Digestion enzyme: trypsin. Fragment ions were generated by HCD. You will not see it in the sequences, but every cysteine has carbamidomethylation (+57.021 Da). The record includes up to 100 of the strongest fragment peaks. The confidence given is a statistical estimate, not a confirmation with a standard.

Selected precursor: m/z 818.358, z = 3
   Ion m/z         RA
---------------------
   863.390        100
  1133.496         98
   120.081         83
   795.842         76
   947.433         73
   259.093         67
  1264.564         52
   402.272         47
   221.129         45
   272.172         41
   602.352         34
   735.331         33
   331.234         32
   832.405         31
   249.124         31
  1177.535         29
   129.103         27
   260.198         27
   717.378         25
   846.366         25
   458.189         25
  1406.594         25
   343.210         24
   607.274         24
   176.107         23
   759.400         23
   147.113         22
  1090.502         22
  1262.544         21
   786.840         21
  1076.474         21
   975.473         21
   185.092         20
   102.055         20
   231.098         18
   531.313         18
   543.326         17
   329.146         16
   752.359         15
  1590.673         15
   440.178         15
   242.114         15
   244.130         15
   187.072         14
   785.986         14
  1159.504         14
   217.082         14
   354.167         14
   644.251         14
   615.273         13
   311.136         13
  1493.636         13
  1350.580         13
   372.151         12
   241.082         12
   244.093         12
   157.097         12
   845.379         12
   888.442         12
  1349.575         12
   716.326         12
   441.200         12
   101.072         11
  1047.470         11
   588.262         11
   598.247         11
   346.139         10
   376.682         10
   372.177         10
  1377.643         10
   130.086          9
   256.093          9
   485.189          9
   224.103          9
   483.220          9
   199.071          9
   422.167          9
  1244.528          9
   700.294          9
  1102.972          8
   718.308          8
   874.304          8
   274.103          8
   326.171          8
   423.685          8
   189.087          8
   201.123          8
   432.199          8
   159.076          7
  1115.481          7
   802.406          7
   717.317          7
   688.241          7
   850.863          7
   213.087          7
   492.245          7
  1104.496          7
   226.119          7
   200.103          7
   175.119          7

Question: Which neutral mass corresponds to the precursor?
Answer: Mass (neutral) 2452.052 Da, computed as (m/z − 1.00728) × 3.

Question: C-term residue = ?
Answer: K, that is, lysine.

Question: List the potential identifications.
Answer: FTDKDQQPSGSEGEDDDAEAALK
Confidence in the match: high
Also possible: none in contention

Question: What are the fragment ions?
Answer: imm(Q) 101.072 | imm(E) 102.055 | imm(F) 120.081 | y1-18 129.103 | y1-17 130.086 | y1 147.113 | PS-28 internal 157.097 | EG-28 internal 159.076 | PS internal 185.092 | EG internal 187.072 | TD-28 internal 189.087 | TD-18 internal 199.071 | TD internal 217.082 | a2 221.129 | PSG-18 internal 224.103 | QP internal 226.119 | PSG internal 242.114 | DQ internal 244.093 | DK internal 244.130 | b2 249.124 | GSE-18 internal 256.093 | y2 260.198 | GSE internal 274.103 | PSGS internal 329.146 | y3 331.234 | b3-18 346.139 | DQQ internal 372.151 | y4 402.272 | b7-17(2+) 423.685 | b7(2+) 432.199 | PSGSE internal 458.189 | b4 492.245 | y5 531.313 | y6 602.352 | b5 607.274 | b6-18 717.317 | y7 717.378 | b6-17 718.308 | b6 735.331 | y16-18(2+) 786.840 | y16(2+) 795.842 | y8 832.405 | b7-18 845.379 | b7-17 846.366 | y17-18(2+) 850.863 | b7 863.390 | y9 947.433 | b9 1047.470 | y10 1076.474 | y21(2+) 1102.972 | b10 1104.496 | y11-18 1115.481 | y11 1133.496 | y12-18 1244.528 | y12 1262.544 | y13 1349.575 | y13 iso1 1350.580 | y14 1406.594 | y15 1493.636 | y16 1590.673

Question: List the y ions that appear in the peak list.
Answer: y1, y2, y3, y4, y5, y6, y7, y8, y9, y10, y11, y12, y13, y14, y15, y16 and y21.

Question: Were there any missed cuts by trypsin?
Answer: 1: after K4.

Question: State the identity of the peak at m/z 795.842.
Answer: Identity of m/z 795.842: y16(2+) - the last 16 residues (PSGSEGEDDDAEAALK), charge 2+.

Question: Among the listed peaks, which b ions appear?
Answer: b2, b4, b5, b6, b7, b9 and b10.